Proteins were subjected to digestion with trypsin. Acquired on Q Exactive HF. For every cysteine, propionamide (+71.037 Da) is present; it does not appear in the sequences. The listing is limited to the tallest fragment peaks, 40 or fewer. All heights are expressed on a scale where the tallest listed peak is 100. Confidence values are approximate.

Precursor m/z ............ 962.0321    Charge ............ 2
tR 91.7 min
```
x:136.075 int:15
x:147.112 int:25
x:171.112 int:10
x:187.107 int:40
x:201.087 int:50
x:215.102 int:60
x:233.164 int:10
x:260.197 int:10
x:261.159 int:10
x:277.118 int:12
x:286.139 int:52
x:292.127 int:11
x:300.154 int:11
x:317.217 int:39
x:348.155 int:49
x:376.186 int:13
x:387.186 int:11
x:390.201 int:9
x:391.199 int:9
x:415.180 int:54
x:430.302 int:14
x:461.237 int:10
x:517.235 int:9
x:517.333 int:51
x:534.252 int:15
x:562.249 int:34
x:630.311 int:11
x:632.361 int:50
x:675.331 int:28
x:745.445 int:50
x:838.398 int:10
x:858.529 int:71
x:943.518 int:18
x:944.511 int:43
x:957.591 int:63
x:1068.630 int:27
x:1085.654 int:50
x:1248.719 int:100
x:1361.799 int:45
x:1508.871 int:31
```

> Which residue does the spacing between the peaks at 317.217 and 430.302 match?
The gap comes to 113.085. The residue that fits is leucine or isoleucine (L/I), residue mass 113.084.

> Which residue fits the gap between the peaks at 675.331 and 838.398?
The observed gap, 163.067, agrees with the residue mass of tyrosine (Y), 163.063.

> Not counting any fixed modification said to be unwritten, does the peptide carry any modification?
No modification to report.

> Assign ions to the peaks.
y1 = 147.11, y2 = 260.20, y3 = 317.22, y4 = 430.30, y5 = 517.33, y6 = 632.36, y7 = 745.45, y8 = 858.53, y9 = 957.59, y10 = 1085.65, y11 = 1248.72, y12 = 1361.80, y13 = 1508.87, b2 = 215.10, b3 = 286.14, b4 = 415.18, b5 = 562.25, b6 = 675.33, b7 = 838.40, y10-NH3 = 1068.63, a2 = 187.11, a4 = 387.19, a5 = 534.25, internal VA = 171.11, internal AE = 201.09, internal FL-CO = 233.16, internal FL = 261.16, internal EF = 277.12, internal YQ = 292.13, internal VAE = 300.15, internal AEF = 348.16, internal EFL = 390.20, internal YQV = 391.20, internal AEFL = 461.24, immonium Y = 136.08

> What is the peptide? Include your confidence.
DVAEFLYQVLLDSIGLK
Confidence: high

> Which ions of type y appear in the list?
y1, y2, y3, y4, y5, y6, y7, y8, y9, y10, y11, y12 and y13.